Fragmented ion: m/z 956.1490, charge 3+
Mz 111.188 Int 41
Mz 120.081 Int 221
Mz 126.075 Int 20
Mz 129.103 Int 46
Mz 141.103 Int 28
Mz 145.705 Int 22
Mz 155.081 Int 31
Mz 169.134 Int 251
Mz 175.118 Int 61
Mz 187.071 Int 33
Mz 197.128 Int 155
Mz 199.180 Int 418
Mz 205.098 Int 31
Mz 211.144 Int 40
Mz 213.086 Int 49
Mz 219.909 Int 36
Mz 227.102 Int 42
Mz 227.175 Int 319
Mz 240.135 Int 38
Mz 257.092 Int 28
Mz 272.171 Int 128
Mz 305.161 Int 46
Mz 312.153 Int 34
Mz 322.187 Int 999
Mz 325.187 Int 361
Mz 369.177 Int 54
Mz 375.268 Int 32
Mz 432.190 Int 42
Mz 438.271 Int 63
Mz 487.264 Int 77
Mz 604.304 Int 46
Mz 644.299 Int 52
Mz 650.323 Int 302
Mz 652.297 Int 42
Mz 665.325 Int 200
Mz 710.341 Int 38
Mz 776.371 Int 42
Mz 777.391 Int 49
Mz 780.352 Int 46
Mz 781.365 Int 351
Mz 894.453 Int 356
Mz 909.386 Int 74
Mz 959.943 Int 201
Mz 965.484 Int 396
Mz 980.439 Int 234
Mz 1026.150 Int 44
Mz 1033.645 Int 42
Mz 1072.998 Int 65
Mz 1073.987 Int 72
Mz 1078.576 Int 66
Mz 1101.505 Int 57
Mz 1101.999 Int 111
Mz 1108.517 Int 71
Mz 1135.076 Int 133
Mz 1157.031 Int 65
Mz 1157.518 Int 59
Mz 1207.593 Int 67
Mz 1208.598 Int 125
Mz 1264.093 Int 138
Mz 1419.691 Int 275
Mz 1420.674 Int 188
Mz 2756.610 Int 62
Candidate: IILPVQGPEPAAEMPDVKAEDEVDFR via the M+1 peak
Reliability: 0.85
Lower-ranked matches: n/a
Mods: none
Matched intensity: 62%
From protein: A-kinase anchor protein 13 (AKAP13, Q12802)
Residues: 1335-1360
Taxon: Homo sapiens
Measured neutral mass: 2865.425 Da (M+1 peak)
Residues the ladder does not order: L3-Q6, P8-E9, P10-M14, P15-D16, E22-D24
Annotation:
120.081	immonium F
155.081	GP internal
169.134	PV-CO internal
175.118	y1
197.128	PV internal
199.180	a2
211.144	LP internal
213.086	PD internal
227.102	PE internal
227.175	b2
240.135	PAA internal
305.161	y2-NH3
312.153	PDV internal
322.187	y2
325.187	PVQ internal
369.177	EPAA internal
438.271	LPVQ internal
604.304	y10++
665.325	y5
710.341	y12++
780.352	y6
909.386	y7
959.943	y17++
980.439	y8
1072.998	y19++
1101.505	y20++
1101.999	y20++ M+1
1108.517	y9
1157.031	y21-NH3++
1207.593	y10
1208.598	y10 M+1
1419.691	y12

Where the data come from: The material is from Homo sapiens. The protease here was trypsin. Acquired with HCD fragmentation.